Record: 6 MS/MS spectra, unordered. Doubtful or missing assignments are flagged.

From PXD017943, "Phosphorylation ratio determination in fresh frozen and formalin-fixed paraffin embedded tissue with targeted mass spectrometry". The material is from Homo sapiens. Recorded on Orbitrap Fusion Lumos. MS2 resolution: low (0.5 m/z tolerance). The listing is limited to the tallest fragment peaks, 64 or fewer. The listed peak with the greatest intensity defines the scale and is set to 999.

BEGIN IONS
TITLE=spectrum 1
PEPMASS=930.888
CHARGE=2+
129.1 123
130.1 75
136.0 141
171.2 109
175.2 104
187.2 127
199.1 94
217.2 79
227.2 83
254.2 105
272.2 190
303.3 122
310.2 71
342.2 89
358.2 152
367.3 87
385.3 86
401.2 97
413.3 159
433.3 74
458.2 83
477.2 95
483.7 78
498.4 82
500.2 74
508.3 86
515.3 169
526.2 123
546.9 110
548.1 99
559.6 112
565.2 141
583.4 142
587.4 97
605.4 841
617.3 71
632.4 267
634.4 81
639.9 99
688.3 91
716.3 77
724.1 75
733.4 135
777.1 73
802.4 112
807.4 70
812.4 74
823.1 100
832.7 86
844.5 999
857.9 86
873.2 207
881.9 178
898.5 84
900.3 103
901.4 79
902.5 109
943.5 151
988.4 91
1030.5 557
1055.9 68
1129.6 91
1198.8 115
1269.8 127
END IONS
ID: TDYNAS(ph)VSVPDSSGPER (98%)
Monoisotopic mass: 1859.7575 Da
Bond coverage: 10 of 16
Protein's organism: Homo sapiens
Measured neutral mass: 1859.761 Da
Stretches of unproven order: T1-D2, Y3-A5, P10-D11, P15-E16
Fragment assignments: y1 at 175.2 | y3 at 401.2 | y4 at 458.2 | y6 at 632.4 | y8 at 844.5 | y9 at 943.5 | y10 at 1030.5 | y11 at 1129.6 | y15(2+) at 823.1 | b2 at 217.2 | b5 at 565.2 | y13-98 at 1269.8 | b2-18 at 199.1 | b4-17 at 477.2 | b6-98 at 634.4 | b7-98 at 733.4 | b8-18 at 900.3 | precursor-98(2+) at 881.9 | imm(Y) at 136.0

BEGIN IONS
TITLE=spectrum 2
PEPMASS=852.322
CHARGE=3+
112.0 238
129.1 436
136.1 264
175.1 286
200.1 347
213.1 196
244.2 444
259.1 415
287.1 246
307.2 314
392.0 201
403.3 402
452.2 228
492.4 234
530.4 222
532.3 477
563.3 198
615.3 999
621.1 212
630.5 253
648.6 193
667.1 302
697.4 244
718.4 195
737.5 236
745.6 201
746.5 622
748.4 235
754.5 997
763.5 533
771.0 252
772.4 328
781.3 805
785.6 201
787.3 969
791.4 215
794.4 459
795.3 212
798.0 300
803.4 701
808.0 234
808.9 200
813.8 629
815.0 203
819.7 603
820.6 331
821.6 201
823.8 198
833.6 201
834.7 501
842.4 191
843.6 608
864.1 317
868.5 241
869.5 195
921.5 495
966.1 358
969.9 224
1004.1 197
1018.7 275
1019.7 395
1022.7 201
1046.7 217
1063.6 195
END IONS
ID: RTEARS(ph)S(ph)DEENGPPSS(ph)PDLDR (45%); RT(ph)EARSS(ph)DEENGPPSS(ph)PDLDR (20%); RT(ph)EARS(ph)SDEENGPPSS(ph)PDLDR (15%)
Same sequence; the site is what is uncertain.
Measured neutral mass: 2553.944 Da
Fragment assignments, taking the likeliest candidate: y1 at 175.1 | y3 at 403.3 | y5 at 615.3 | b6 at 781.3 | b14(2+) at 843.6 | b17(2+) at 1019.7 | y8-98 at 868.5 | a1 at 129.1 | b8(2+) or y9(2+) at 532.3 | b11(2+) or b18(3+) at 718.4 | y9 or b8 at 1063.6 | precursor-98(3+) at 819.7

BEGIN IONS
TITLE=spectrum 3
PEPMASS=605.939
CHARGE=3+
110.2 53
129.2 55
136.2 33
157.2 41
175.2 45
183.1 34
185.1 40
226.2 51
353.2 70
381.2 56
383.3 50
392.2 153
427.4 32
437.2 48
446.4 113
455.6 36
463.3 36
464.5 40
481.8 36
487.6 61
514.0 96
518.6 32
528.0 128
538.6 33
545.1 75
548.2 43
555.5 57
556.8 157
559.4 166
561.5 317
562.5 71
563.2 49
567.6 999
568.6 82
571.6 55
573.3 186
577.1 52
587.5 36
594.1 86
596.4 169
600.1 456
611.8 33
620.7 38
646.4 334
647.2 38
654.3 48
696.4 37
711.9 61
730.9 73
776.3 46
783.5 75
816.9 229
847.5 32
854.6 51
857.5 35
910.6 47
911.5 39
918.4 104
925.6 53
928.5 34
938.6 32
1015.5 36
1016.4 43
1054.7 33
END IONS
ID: QES(ph)AEHEAAHSLTLGR (99%)
Monoisotopic mass: 1814.7949 Da
Bond coverage: 10 of 15
Protein's organism: Homo sapiens
Measured neutral mass: 1814.795 Da
Stretches of unproven order: Q1-S3, A4-E5, T13-G15
Fragment assignments: y1 at 175.2 | y4 at 446.4 | y5 at 559.4 | y6 at 646.4 | y7 at 783.5 | y8 at 854.6 | y9 at 925.6 | y9(2+) at 463.3 | y10 at 1054.7 | y10(2+) at 528.0 | y11(2+) at 596.4 | y13(2+) at 696.4 | b8(2+) at 481.8 | y1-18 at 157.2 | y14-98(2+) at 730.9 | y7(2+) or y11-18(3+) at 392.2 | precursor-98(3+) at 573.3 | precursor-18(3+) at 600.1 | imm(H) at 110.2

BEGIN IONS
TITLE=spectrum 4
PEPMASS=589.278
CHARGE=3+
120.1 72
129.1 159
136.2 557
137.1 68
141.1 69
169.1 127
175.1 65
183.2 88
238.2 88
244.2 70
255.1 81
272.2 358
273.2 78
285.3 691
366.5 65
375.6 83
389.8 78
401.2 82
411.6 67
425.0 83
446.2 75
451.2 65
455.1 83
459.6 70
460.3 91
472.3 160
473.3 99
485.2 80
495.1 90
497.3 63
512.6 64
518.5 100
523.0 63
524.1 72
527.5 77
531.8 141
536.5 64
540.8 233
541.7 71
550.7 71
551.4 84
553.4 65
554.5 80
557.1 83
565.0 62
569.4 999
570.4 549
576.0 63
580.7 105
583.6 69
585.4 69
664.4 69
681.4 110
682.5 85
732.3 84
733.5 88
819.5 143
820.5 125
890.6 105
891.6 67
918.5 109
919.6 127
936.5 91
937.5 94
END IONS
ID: SS(ph)DAKPLPASYPAEPR (50%); S(ph)SDAKPLPASYPAEPR (40%); SSDAKPLPAS(ph)YPAEPR (10%)
Same sequence; the site is what is uncertain.
Protein's organism: Homo sapiens
Measured neutral mass: 1764.812 Da
Fragment assignments, taking the likeliest candidate: y1 at 175.1 | y2 at 272.2 | y3 at 401.2 | y4 at 472.3 | y5 at 569.4 | y7 at 819.5 | y8 at 890.6 | b2 at 255.1 | b7-98 at 681.4 | b8-98(2+) at 389.8 | b10-98 at 936.5 | b5(2+) or y5(2+) at 285.3 | precursor-98(3+) at 557.1 | imm(Y) at 136.2 | y8+i at 891.6

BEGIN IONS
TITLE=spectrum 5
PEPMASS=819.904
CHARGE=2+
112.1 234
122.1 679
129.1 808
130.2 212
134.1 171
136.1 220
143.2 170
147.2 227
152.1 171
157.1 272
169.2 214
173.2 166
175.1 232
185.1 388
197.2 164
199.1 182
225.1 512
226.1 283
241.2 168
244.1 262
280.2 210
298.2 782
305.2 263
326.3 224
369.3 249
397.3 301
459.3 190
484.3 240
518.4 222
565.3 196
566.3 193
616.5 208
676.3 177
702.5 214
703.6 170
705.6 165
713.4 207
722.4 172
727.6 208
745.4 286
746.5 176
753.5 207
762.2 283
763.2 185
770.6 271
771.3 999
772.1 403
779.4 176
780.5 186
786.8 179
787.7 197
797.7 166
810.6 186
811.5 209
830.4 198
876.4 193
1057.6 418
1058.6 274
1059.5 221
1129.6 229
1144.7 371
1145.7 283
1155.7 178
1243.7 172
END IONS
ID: SPLVSPS(ph)KSLEEGTK (55%); SPLVSPSKS(ph)LEEGTK (40%)
Same sequence; the site is what is uncertain.
Protein's organism: Homo sapiens
Measured neutral mass: 1637.793 Da
Fragment assignments, taking the likeliest candidate: y1 at 147.2 | y3 at 305.2 | y6 at 676.3 | y10 at 1155.7 | b2 at 185.1 | b3 at 298.2 | b4 at 397.3 | b5 at 484.3 | b8 at 876.4 | y1-18 at 129.1 | y7-18 at 745.4 | y10-98 at 1057.6 | y11-98 at 1144.7 | y12-98 at 1243.7 | b3-18 at 280.2 | a2 at 157.1 | a4 at 369.3 | precursor-98(2+) at 771.3 | y7-18+i at 746.5 | y11-98+i at 1145.7

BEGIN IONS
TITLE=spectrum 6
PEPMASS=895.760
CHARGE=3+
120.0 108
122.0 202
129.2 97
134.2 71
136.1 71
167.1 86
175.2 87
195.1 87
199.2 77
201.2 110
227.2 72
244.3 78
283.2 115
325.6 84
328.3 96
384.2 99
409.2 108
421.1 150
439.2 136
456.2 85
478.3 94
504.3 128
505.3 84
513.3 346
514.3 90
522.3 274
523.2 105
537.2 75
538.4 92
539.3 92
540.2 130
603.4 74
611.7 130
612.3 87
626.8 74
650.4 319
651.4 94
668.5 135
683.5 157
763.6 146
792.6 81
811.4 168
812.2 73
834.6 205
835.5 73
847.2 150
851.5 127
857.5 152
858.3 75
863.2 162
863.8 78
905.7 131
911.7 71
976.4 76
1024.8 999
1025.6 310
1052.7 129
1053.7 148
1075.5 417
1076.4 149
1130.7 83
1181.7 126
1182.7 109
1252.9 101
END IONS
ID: SS(ph)PGQTPEEGAQALAEFAALHGPALR (85%); S(ph)SPGQTPEEGAQALAEFAALHGPALR (10%)
Same sequence; the site is what is uncertain.
Monoisotopic mass: 2684.2596 Da
Bond coverage: 15 of 25
Protein's organism: Homo sapiens
Measured neutral mass: 2684.258 Da
Stretches of unproven order: S1-S2, P3-G4, P7-E8, G10-L14, G22-L25
Fragment assignments, taking the likeliest candidate: y1 at 175.2 | y5 at 513.3 | y6 at 650.4 | y7 at 763.6 | y8 at 834.6 | y9 at 905.7 | y10 at 1052.7 | y11 at 1181.7 | y12 at 1252.9 | y12(2+) at 626.8 | y17(2+) at 847.2 | y18(2+) at 911.7 | y20(2+) at 1024.8 | y21(2+) at 1075.5 | y24(3+) at 811.4 | b4 at 409.2 | b5 at 537.2 | b5-98 at 439.2 | b9-17 at 976.4 | b14-98(2+) at 668.5 | a2 at 227.2 | y13(3+) or y4 at 456.2 | b6-98 or y16-18(3+) at 540.2 | y13(2+) or y20(3+) at 683.5 | precursor-98(3+) at 863.2 | imm(F) at 120.0 | y5+i at 514.3 | y6+i at 651.4 | y8+i at 835.5 | y11+i at 1182.7